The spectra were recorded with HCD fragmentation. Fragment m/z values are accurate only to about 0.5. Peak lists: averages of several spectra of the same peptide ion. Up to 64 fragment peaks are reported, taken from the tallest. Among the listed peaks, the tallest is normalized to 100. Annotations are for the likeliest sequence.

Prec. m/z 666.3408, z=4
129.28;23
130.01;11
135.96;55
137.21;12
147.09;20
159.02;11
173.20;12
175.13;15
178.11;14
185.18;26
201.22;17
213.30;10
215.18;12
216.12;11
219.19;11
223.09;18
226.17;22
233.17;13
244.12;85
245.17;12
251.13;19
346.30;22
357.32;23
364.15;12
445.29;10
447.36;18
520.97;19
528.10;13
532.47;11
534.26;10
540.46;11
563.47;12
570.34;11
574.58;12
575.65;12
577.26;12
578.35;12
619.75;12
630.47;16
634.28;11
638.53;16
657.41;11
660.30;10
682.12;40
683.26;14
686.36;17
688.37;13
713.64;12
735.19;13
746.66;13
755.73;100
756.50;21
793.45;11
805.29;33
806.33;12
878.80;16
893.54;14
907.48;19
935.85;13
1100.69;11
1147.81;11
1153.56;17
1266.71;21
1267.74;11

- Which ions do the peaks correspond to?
  147.09: y1 | 244.12: y2 | 357.32: y3 | 688.37: y6 | 574.58: y10^2 | 638.53: y12^2 | 682.12: y13^2 | 755.73: y14^2 | 805.29: y15^2 | 878.80: y16^2 | 935.85: y17^2 | 1100.69: y20^2 | 251.13: b2 | 364.15: b3 | 578.35: b5 | 793.45: b7 | 907.48: b8 | 226.17: y2-H2O | 233.17: b2-H2O | 445.29: b4-H2O | 223.09: a2 | 1153.56: b10 or b21^2 | 135.96: immonium Y

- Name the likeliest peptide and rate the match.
  * YSLVDSQNFVFSGAHNHAAFILPK 99%

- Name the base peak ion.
  The m/z 755.73 peak is y14^2, meaning the last 14 residues (FSGAHNHAAFILPK), charge 2+.

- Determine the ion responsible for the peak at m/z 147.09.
  Peak m/z 147.09 -> y1: the last residue (K), charge 1+.

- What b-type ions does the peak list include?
  b2, b3, b5, b7 and b8.

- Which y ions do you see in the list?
  y1, y2, y3, y6, y10, y12, y13, y14, y15, y16, y17 and y20.